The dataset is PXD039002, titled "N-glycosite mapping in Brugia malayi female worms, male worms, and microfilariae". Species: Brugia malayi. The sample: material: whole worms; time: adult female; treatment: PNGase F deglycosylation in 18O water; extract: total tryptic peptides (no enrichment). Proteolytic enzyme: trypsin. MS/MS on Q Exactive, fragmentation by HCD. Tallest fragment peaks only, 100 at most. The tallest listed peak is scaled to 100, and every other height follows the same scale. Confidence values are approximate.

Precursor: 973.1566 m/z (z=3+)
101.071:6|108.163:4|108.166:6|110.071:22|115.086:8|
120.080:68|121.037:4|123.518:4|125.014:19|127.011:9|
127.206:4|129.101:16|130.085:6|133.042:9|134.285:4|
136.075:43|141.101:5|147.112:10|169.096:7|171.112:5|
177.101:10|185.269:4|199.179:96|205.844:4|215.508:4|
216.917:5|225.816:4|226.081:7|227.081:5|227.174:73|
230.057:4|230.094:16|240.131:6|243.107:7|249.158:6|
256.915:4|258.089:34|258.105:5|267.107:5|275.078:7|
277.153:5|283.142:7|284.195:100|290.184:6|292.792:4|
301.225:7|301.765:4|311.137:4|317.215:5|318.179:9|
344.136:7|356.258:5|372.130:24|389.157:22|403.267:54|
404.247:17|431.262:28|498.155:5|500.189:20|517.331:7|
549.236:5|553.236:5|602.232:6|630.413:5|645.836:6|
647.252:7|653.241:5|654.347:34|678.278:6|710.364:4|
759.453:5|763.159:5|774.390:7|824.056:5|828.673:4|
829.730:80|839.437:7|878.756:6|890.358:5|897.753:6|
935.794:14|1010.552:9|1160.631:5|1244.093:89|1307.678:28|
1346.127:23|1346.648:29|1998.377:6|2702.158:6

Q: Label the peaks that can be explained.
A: y1 = 147.112, y3 = 317.215, y4 = 404.247, y5 = 517.331, y6 = 630.413, y7 = 759.453, y9 = 1010.552, y12 = 1307.678, y12++ = 654.347, y15++ = 839.437, y21++ = 1244.093, y22+++ = 878.756, y23++ = 1346.127, b2 = 227.174, b3 = 284.195, b4 = 431.262, y1-H2O = 129.101, y1-NH3 = 130.085, y12-NH3++ = 645.836, y14-NH3++ = 774.390, a2 = 199.179, a4 = 403.267, PA-CO internal = 141.101, PA internal = 169.096, LG internal = 171.112, PC[+57.0215]-CO internal = 230.094, NQ internal = 243.107, YL-CO internal = 249.158, PC[+57.0215] internal = 258.089, QE internal = 258.105, HE internal = 267.107, C[+57.0215]N internal = 275.078, YL internal = 277.153, FY-CO internal = 283.142, FY internal = 311.137, LGF internal = 318.179, PC[+57.0215]N internal = 372.130, PC[+57.0215]NQ internal = 500.189, PAENH internal = 549.236, NQFY internal = 553.236, PC[+57.0215]NQF internal = 647.252, PAENHE internal = 678.278, imm(Q) = 101.071, imm(H) = 110.071, imm(F) = 120.080, imm(C(cam)) = 133.042, imm(Y) = 136.075

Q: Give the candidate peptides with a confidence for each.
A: ILGFPC[+57.0215]NQFYLQEPAENHELLSGLK, probability 99%